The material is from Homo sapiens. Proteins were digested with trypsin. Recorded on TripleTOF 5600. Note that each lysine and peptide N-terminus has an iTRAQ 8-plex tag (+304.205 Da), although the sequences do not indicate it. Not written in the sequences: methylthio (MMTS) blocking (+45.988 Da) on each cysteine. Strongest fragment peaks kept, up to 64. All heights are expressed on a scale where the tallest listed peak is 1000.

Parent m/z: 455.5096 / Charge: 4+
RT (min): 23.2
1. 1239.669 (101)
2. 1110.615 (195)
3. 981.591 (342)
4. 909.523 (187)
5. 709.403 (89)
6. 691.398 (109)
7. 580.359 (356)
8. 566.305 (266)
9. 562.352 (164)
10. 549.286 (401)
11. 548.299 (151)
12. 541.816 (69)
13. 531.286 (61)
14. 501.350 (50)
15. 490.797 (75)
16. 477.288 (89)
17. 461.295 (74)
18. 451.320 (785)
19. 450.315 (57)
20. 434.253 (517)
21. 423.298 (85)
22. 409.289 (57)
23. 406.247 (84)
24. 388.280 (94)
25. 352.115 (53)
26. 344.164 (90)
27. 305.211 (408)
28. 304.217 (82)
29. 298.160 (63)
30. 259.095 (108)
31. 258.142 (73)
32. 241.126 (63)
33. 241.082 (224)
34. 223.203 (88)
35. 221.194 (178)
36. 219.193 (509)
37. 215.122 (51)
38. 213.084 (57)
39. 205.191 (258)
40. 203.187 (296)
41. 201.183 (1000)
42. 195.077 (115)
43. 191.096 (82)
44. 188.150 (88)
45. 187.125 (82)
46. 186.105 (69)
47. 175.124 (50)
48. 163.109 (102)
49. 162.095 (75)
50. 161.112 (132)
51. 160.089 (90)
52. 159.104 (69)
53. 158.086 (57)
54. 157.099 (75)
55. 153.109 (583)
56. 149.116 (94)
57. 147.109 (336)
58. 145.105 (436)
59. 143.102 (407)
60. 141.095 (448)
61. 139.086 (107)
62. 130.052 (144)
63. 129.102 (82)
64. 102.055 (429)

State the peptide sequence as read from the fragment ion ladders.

The uncharged mass of the precursor at m/z 455.5096 (4+) is 1818.009 Da.

For the y series, read from the C-terminus and start from water plus a proton (19.018):
y1 451.320: +432.302 = K(+304.21)
y2 580.359: +129.039 = E
y3 709.403: +129.044 = E
Remaining mass between the last y ion and MH+: 1109.61 = residues left unassigned

The b series goes from the N-terminus, and its starting value is a proton (1.007):
b1 434.253: +433.246 = E with the terminal +304.21
b2 549.286: +115.033 = D
b3 981.591: +432.305 = K(+304.21)
b4 1110.615: +129.024 = E
b5 1239.669: +129.054 = E
Subtract the last b ion from the whole peptide (MH+, less water): 561.34 = a gap that may be E + K(+304.21) (this step gives no order)

The peptide in the match is EDKEEEK, at 1818.014 Da by calculation.

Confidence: high
Explained peaks: 451.320 = y1; 580.359 = y2; 709.403 = y3; 434.253 = b1; 549.286 = b2; 981.591 = b3; 1110.615 = b4; 1239.669 = b5; 562.352 = y2-H2O; 691.398 = y3-H2O; 102.055 = immonium E; 305.211 = intact tag